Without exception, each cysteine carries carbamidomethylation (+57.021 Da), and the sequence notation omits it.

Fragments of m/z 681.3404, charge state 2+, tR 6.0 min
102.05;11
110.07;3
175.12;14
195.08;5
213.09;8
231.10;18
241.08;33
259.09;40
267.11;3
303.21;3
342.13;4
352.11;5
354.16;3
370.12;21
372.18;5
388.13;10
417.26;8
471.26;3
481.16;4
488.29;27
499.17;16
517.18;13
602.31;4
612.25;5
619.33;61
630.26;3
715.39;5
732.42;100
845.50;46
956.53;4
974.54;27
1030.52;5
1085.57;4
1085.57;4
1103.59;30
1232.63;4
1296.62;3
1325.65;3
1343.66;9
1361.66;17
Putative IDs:
1. EEEEILMANKR (confident, 99%)
Share of listed intensity explained: 88% | Cleavages seen: 10 of 10 | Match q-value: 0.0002 | Observed mass: 1360.666 Da
Fragment annotation:
- y6, 732.42
- y5, 619.33
- y7, 845.50
- b2, 259.09
- b2-H2O, 241.08
- y9, 1103.59
- y8, 974.54
- y4, 488.29
- b3-H2O, 370.12
- a2, 231.10
- b4-H2O, 499.17
- y1, 175.12
- b4, 517.18
- a1, 102.05
- b3, 388.13
- y3, 417.26
- internal-EEI, 372.18
- y6-NH3, 715.39
- b5-H2O, 612.25
- y5-NH3, 602.31
- y9-H2O, 1085.57
- y10, 1232.63
- y8-H2O, 956.53
- b5, 630.26
- y2, 303.21
- y4-NH3, 471.26
- internal-EEI-H2O, 354.16

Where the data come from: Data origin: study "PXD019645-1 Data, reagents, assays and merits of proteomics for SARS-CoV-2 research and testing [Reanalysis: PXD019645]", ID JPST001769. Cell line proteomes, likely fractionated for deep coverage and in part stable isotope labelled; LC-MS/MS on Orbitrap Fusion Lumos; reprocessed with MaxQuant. Protein digestion was performed with trypsin. The mass spectrometer was Orbitrap Fusion Lumos.